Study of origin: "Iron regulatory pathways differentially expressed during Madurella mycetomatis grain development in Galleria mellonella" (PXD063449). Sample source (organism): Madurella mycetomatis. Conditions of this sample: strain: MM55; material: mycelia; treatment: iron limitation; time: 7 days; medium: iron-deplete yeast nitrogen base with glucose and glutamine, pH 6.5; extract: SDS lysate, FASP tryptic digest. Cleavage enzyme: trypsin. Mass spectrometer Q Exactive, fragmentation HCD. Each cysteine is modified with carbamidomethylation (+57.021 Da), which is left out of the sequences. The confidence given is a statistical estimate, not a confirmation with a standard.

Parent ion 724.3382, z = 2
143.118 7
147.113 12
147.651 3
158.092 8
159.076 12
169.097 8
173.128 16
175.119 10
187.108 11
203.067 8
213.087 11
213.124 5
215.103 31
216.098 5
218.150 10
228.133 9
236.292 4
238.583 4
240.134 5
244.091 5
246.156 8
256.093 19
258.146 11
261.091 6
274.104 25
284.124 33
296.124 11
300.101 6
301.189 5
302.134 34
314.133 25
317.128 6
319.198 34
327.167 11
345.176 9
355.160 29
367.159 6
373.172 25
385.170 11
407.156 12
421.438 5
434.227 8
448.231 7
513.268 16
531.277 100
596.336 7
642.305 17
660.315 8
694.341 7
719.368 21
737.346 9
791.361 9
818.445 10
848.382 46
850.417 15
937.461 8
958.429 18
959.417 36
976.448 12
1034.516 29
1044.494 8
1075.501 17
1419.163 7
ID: VDSAVQGMEPDTAK (99%)
Modified residues: none | Formula: C59H98N16O24S | Monoisotopic mass: 1446.6661 Da | Precursor mass error: -2.9 ppm | Bond coverage: 12 of 13 | Protein: DUF6699 domain-containing protein (MMYC01_206464, A0A175VVU3) | Position in protein: 8-21 | Observed mass: 1446.662 Da
Fragment matches: y1 = 147.113, internal SA = 159.076, a2 = 187.108, internal DS = 203.067, internal PD = 213.087, b2 = 215.103, y2 = 218.150, internal VQ = 228.133, internal SAV-H2O = 240.134, internal DSA-H2O = 256.093, internal SAV = 258.146, internal ME = 261.091, internal DSA = 274.104, b3-H2O = 284.124, internal PDT-H2O = 296.124, y3-H2O = 301.189, b3 = 302.134, internal PDT = 314.133, internal QGM = 317.128, y3 = 319.198, a4 = 345.176, b4-H2O = 355.160, b4 = 373.172, internal PDTA = 385.170, y4 = 434.227, y5-H2O = 513.268, y5 = 531.277, y6-H2O = 642.305, y6 = 660.315, y7 = 791.361, y8 = 848.382, y9-H2O = 958.429, y9-NH3 = 959.417, y9 = 976.448, y10 = 1075.501